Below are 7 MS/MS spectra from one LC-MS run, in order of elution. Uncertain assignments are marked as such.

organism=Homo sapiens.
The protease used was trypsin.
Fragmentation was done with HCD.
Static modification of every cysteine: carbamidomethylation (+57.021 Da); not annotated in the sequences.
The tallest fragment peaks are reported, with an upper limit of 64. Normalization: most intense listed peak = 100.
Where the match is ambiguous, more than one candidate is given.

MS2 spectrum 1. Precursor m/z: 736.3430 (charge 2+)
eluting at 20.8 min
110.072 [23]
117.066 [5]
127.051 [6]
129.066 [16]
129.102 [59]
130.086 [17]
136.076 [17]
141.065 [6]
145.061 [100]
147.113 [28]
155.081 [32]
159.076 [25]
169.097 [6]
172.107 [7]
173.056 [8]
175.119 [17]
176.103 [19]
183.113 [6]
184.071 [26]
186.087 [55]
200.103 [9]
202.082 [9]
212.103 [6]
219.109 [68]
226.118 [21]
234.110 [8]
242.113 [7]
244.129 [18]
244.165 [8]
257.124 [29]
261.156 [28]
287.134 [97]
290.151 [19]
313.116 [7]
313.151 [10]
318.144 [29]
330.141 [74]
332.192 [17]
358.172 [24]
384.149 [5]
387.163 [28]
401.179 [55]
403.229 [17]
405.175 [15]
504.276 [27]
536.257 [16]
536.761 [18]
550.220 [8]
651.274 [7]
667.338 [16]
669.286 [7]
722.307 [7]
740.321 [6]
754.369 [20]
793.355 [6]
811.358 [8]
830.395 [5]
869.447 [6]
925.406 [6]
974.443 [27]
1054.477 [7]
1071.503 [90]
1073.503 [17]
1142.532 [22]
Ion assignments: {"145.061": "b(1)", "1071.503": "y(10)", "330.141": "b(3)", "129.102": "y(1)-H2O", "186.087": "internal GQ", "401.179": "b(4)", "155.081": "internal PG", "318.144": "internal PGY", "257.124": "internal GQA", "147.113": "y(1)", "261.156": "y(2)", "504.276": "y(5)", "974.443": "y(9)", "184.071": "b(2)-H2O", "358.172": "internal TAAN", "1142.532": "y(11)", "226.118": "internal APG", "754.369": "y(7)", "244.129": "y(2)-NH3", "536.761": "y(10) 2+ 13C", "130.086": "y(1)-NH3", "136.076": "Y immonium", "332.192": "y(3)", "403.229": "y(4)", "667.338": "y(6)", "536.257": "y(10) 2+", "405.175": "internal PGYS", "200.103": "internal QA", "202.082": "b(2)", "313.116": "b(3)-NH3", "669.286": "internal PGYSYT", "172.107": "internal QA-CO", "1054.477": "y(10)-NH3", "169.097": "internal AP", "384.149": "b(4)-NH3", "117.066": "a(1)"}
Peptide call: (+43.01)-TGQAPGYSYTAANK (99%)

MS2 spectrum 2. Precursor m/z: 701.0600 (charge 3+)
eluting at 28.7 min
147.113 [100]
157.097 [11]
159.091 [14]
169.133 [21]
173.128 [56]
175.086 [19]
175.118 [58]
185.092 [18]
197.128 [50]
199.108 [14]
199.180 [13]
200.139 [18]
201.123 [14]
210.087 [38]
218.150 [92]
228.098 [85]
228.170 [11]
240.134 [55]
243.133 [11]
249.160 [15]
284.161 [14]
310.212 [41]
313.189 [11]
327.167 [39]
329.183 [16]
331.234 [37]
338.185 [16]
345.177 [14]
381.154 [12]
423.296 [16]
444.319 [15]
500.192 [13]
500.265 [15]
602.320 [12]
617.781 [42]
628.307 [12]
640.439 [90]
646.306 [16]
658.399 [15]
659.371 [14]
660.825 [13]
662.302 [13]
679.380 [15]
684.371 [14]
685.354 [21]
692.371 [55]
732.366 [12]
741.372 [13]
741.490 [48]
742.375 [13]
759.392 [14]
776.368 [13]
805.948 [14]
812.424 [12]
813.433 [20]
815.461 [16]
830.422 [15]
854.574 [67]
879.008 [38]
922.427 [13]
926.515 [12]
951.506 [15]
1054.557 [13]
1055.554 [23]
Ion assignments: {"147.113": "y(1)", "218.150": "y(2)", "640.439": "y(6)", "228.098": "b(2)-H2O", "854.574": "y(8)", "197.128": "internal PV", "741.490": "y(7)", "310.212": "internal PVL", "327.167": "b(3)-H2O", "879.008": "y(16) 2+", "331.234": "y(3)", "169.133": "internal PV-CO", "200.139": "y(2)-H2O", "423.296": "internal PVLL", "444.319": "y(4)", "345.177": "b(3)", "201.123": "y(2)-NH3", "805.948": "y(15)-H2O 2+", "199.108": "internal TP", "742.375": "b(7)-H2O", "602.320": "b(5)", "228.170": "internal VK"}
Peptide call: (+43.01)-TTVKESATEEKLTPVLLAK (99%)

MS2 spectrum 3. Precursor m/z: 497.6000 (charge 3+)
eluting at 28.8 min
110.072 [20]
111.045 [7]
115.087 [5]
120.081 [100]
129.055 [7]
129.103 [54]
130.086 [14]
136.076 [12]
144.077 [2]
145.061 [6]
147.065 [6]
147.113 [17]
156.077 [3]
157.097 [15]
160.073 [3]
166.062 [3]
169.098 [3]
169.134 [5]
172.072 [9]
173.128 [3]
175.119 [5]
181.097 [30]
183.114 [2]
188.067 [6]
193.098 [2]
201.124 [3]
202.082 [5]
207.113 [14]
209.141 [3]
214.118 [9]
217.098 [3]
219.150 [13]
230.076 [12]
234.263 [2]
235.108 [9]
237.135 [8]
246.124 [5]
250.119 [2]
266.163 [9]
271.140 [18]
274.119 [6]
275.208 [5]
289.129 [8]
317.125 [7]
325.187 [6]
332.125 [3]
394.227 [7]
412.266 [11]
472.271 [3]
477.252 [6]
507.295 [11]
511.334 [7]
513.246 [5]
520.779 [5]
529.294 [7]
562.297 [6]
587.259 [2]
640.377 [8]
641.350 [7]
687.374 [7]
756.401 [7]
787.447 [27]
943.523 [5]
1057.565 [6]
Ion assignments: {"120.081": "F immonium", "129.103": "y(1)-H2O", "787.447": "y(6)", "110.072": "H immonium", "271.140": "internal VNG", "147.113": "y(1)", "157.097": "internal GV", "130.086": "y(1)-NH3", "207.113": "internal SF-CO", "412.266": "y(3)", "266.163": "internal HK", "172.072": "internal NG", "214.118": "internal VN", "235.108": "internal SF", "640.377": "y(5)", "237.135": "internal VH", "511.334": "y(4)", "317.125": "b(3)-H2O", "529.294": "y(9) 2+", "394.227": "y(6) 2+", "188.067": "b(2)", "513.246": "internal FEVH", "520.779": "y(9)-NH3 2+", "275.208": "y(2)", "160.073": "a(2)", "217.098": "internal SF-H2O", "472.271": "y(8) 2+", "209.141": "internal VH-CO", "144.077": "internal NG-CO", "587.259": "b(6)-H2O"}
Peptide call: (+43.01)-GSFVNGVFEVHKK (90%)

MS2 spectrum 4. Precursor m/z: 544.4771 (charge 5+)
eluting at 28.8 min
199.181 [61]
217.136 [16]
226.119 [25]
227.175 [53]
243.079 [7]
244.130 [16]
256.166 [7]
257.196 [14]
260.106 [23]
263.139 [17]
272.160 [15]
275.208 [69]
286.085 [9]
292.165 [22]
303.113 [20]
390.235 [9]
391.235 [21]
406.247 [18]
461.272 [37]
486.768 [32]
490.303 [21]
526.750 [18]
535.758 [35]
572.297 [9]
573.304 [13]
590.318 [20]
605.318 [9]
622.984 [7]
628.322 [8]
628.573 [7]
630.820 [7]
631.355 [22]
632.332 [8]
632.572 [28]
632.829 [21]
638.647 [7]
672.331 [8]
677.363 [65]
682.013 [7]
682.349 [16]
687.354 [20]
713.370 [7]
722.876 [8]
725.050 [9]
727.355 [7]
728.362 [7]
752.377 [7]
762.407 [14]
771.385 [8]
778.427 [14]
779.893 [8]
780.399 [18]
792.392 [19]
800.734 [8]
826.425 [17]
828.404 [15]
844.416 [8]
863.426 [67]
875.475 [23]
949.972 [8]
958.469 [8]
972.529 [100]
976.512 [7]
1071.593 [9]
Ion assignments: {"275.208": "y(2)", "461.272": "y(4)", "687.354": "y(12) 2+", "590.318": "y(5)", "303.113": "b(2)", "682.349": "y(18) 3+ 13C", "762.407": "y(20) 3+", "257.196": "y(2)-H2O", "573.304": "y(10) 2+", "390.235": "y(3)", "286.085": "b(2)-NH3", "572.297": "y(5)-H2O", "844.416": "y(15) 2+", "779.893": "y(14) 2+", "771.385": "b(6)-NH3", "722.876": "y(13) 2+", "682.013": "y(18) 3+", "630.820": "y(11) 2+"}
Peptide call: (+43.01)-MQMLKLDKENALDRAEQAEADKK (50%); (+43.01)-MQMLKLDKENAIDRAEQAEADKK (50%)

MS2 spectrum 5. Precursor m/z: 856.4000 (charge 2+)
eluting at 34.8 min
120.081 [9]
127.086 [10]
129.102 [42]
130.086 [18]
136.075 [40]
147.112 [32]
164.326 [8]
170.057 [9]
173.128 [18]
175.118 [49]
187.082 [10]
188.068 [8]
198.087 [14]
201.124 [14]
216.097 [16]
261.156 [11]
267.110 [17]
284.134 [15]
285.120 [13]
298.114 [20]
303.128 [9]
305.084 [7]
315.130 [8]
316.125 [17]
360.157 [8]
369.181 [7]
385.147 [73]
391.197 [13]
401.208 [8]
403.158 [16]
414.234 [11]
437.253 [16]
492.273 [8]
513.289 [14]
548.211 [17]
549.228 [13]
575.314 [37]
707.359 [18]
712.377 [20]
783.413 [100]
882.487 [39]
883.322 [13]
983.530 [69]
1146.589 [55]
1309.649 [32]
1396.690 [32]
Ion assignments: {"783.413": "y(7)", "385.147": "b(4)-H2O", "983.530": "y(9)", "1146.589": "y(10)", "175.118": "y(1)", "136.075": "Y immonium", "882.487": "y(8)", "575.314": "y(5)", "1396.690": "y(12)", "1309.649": "y(11)", "298.114": "b(3)-H2O", "712.377": "y(6)", "173.128": "internal TV-CO", "316.125": "b(3)", "548.211": "b(5)-H2O", "403.158": "b(4)", "216.097": "internal SQ", "198.087": "internal SQ-H2O", "201.124": "internal TV", "391.197": "y(3)", "170.057": "b(2)-H2O", "492.273": "y(9) 2+", "188.068": "b(2)"}
Peptide call: (+43.01)-GSQSYYTVAHAISER (90%)

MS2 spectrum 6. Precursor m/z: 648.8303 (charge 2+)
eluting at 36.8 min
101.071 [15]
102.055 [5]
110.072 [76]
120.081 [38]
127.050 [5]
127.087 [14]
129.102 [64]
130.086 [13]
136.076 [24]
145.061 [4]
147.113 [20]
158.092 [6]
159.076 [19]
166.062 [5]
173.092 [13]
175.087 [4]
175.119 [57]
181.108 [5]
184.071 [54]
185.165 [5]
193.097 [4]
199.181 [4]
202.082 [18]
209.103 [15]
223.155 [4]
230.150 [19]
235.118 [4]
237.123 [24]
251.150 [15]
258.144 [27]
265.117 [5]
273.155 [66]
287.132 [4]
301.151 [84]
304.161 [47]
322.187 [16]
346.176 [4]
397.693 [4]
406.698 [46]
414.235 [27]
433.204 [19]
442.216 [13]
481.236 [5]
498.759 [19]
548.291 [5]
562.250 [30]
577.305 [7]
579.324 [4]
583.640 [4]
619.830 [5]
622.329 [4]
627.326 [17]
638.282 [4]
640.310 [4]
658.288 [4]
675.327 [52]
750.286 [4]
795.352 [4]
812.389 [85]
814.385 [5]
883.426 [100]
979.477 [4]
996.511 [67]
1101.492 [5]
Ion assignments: {"883.426": "y(7)", "812.389": "y(6)", "301.151": "b(3)", "110.072": "H immonium", "996.511": "y(8)", "273.155": "a(3)", "175.119": "y(1)", "184.071": "b(2)-H2O", "675.327": "y(5)", "304.161": "y(2)", "406.698": "y(6) 2+", "562.250": "y(4)", "414.235": "b(4)", "433.204": "y(3)", "498.759": "y(8) 2+", "202.082": "b(2)", "322.187": "internal LAH", "209.103": "internal AH", "251.150": "internal HL", "442.216": "y(7) 2+", "158.092": "y(1)-NH3", "548.291": "y(9) 2+", "102.055": "E immonium", "181.108": "internal AH-CO", "145.061": "b(1)", "397.693": "y(6)-H2O 2+", "622.329": "b(6)", "640.310": "prec-NH3 2+", "287.132": "y(2)-NH3", "223.155": "internal HL-CO", "979.477": "y(8)-NH3"}
Peptide call: (+43.01)-TGVLAHLEEER (99%)

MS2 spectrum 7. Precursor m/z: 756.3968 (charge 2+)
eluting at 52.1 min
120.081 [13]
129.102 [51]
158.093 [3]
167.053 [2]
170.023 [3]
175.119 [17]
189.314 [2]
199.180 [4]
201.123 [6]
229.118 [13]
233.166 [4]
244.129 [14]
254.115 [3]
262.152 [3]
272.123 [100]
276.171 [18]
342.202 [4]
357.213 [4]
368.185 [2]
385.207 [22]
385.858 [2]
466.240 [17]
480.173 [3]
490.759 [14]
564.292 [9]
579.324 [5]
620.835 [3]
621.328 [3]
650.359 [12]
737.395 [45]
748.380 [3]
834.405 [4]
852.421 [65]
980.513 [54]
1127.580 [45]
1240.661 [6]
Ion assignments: {"272.123": "b(2)", "852.421": "y(8)", "980.513": "y(9)", "737.395": "y(7)", "1127.580": "y(10)", "385.207": "b(3)", "276.171": "internal FK", "175.119": "y(1)", "466.240": "y(4)", "490.759": "y(9) 2+", "244.129": "a(2)", "120.081": "F immonium", "650.359": "y(6)", "564.292": "y(10) 2+", "1240.661": "y(11)", "579.324": "y(5)", "834.405": "y(8)-H2O", "357.213": "a(3)", "262.152": "y(2)", "620.835": "y(11) 2+", "158.093": "y(1)-NH3", "254.115": "b(2)-H2O"}
Peptide call: (+43.01)-DLLFKDSAIGFSR (99%)